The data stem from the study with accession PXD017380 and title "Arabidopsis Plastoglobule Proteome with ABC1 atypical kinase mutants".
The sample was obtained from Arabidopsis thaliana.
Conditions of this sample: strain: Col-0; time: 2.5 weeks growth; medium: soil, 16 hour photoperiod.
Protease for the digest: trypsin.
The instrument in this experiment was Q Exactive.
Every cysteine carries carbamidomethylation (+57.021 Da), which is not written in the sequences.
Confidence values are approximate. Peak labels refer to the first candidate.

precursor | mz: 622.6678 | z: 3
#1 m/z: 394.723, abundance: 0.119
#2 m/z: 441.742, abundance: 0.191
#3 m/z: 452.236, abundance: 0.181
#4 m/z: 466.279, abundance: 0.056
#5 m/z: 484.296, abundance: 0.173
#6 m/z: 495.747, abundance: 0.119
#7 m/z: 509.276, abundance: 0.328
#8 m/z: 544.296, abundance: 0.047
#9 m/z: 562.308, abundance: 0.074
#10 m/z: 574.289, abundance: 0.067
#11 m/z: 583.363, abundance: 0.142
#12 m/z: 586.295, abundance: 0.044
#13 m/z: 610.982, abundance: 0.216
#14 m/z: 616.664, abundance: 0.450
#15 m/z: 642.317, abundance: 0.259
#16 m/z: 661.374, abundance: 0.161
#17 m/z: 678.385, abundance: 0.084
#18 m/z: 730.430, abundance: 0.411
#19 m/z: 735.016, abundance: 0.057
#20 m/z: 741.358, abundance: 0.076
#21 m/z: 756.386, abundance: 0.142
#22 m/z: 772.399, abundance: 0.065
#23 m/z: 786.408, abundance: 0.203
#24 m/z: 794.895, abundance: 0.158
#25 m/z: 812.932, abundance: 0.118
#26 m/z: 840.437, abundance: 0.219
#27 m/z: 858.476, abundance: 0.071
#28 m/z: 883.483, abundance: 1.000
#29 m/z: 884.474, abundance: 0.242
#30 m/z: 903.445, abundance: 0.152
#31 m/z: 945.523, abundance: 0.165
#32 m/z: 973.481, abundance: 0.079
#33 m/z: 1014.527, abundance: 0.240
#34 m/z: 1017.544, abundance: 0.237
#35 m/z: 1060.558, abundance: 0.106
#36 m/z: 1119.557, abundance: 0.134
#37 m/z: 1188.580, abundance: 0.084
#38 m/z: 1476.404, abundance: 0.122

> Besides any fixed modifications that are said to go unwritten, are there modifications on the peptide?
No modification to report.

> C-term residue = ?
K = lysine.

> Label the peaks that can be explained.
484.296 y_4 | 583.363 y_5 | 730.430 y_6 | 858.476 y_7 | 945.523 y_8 | 1060.558 y_9 | 1188.580 y_10 | 756.386 y_13 2+ | 812.932 y_14 2+ | 678.385 b_6 | 642.317 b_11 2+ | 466.279 y_4-H2O | 586.295 y_10-NH3 2+ | 562.308 b_5-NH3 | 661.374 b_6-NH3 | 394.723 b_7-H2O 2+ | 452.236 b_8-H2O 2+ | 495.747 b_9-H2O 2+ | 1119.557 b_10-NH3 | 794.895 b_14-H2O 2+ | 616.664 parent-H2O 3+

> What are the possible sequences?
1. QLLHSVQDSQFVHSIK	near certain

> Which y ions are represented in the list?
y4, y5, y6, y7, y8, y9, y10, y13 and y14.

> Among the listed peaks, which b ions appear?
b6 and b11.

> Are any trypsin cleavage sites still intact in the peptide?
The peptide contains none.